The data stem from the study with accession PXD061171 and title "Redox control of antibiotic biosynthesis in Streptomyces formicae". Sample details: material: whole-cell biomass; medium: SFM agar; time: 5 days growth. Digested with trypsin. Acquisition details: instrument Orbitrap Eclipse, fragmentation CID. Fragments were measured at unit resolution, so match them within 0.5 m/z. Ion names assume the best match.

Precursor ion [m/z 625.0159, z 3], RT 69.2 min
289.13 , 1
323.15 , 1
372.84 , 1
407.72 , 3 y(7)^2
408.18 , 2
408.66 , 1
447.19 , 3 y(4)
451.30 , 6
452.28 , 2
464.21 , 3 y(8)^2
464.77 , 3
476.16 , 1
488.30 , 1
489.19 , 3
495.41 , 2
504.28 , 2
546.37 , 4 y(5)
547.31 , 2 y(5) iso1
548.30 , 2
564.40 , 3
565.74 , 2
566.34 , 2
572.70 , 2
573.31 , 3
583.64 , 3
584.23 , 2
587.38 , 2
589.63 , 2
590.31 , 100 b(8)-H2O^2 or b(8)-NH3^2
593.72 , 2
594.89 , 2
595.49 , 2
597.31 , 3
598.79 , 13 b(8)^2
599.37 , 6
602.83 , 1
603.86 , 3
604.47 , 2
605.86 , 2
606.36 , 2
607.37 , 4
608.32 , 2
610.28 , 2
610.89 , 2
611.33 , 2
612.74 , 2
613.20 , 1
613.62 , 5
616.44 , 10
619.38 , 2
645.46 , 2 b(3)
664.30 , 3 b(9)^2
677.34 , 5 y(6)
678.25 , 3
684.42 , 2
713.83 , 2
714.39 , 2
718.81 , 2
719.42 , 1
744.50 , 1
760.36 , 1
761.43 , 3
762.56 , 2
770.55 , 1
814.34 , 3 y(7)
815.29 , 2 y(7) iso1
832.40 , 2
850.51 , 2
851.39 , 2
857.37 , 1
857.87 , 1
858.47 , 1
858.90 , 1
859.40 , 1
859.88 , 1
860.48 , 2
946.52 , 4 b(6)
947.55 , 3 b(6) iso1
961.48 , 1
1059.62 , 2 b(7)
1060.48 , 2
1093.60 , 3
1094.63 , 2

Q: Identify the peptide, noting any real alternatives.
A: (+304.21)-VLQVSDIHMVSGQR (prob. 0.98)